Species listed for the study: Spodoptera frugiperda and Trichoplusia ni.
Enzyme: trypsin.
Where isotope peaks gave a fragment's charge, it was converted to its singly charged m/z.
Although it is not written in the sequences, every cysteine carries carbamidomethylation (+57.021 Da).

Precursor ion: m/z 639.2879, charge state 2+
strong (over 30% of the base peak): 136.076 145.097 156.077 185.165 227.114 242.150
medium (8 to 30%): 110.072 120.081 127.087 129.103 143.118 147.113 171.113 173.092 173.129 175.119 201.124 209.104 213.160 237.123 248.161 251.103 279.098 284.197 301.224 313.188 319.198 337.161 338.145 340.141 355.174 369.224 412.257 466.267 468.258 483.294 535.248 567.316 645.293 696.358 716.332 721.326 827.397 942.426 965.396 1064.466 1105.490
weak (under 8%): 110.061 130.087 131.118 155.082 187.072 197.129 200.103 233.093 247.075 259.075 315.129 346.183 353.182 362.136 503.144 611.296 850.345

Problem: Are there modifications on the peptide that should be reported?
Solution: No modification to report.

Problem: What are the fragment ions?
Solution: imm(Y) (136.08), a2 (145.10), y8 (942.43), b2 (173.09), y1-H2O (129.10), y5 (567.32), y3 (319.20), y1 (147.11), y2 (248.16), y4 (466.27), y7 (827.40), imm(F) (120.08), y6 (696.36), y9 (1105.49), y1-NH3 (130.09), b2-H2O (155.08), internal MET (362.14)

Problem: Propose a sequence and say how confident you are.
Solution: ATYDMETFATK, probability 99%

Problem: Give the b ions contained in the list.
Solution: b2.

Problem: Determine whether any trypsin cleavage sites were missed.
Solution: There are none.